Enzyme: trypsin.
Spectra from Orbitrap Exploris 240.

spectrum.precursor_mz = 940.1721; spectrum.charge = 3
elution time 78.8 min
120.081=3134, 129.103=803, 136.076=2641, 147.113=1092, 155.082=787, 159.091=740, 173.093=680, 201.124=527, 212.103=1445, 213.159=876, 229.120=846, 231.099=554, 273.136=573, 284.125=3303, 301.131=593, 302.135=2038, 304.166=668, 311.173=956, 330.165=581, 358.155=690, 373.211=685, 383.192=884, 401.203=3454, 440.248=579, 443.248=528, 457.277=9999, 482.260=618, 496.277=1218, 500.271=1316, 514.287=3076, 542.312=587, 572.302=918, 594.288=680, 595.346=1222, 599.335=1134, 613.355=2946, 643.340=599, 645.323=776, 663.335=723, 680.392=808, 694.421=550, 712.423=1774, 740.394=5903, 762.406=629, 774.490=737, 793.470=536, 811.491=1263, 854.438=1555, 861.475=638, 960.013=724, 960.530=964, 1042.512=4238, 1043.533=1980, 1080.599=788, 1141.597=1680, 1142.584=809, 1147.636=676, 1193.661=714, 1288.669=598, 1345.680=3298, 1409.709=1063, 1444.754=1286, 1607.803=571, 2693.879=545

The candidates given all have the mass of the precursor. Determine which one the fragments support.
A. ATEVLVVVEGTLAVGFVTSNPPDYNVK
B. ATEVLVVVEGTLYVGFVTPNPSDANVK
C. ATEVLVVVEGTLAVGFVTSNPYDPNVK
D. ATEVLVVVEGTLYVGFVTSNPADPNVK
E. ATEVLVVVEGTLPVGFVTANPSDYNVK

D fits best. Series b and y, matched ions: 9 for A, 14 for B, 11 for C, 18 for D and 9 for E.

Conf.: 0.99
Peaks accounted for: imm(F) at 120.081, y1-H2O at 129.103, imm(Y) at 136.076, y1 at 147.113, b2-H2O at 155.082, b2 at 173.093, VT internal at 201.124, NP internal at 212.103, VL internal at 213.159, EV internal at 229.120, TE internal at 231.099, b3-H2O at 284.125, b3 at 302.135, VGF internal at 304.166, PNV internal at 311.173, TEV internal at 330.165, a4 at 373.211, b4-H2O at 383.192, b4 at 401.203, y4-NH3 at 440.248, TEVL internal at 443.248, y4 at 457.277, b5-H2O at 496.277, b5 at 514.287, y5 at 572.302, PADPNV internal at 594.288, b6-H2O at 595.346, b6 at 613.355, y6 at 643.340, b7-H2O at 694.421, b7 at 712.423, y7 at 740.394, b8 at 811.491, y8 at 854.438, y10 at 1042.512, b11-H2O at 1080.599, y11 at 1141.597, y13 at 1345.680, y14 at 1444.754, y15 at 1607.803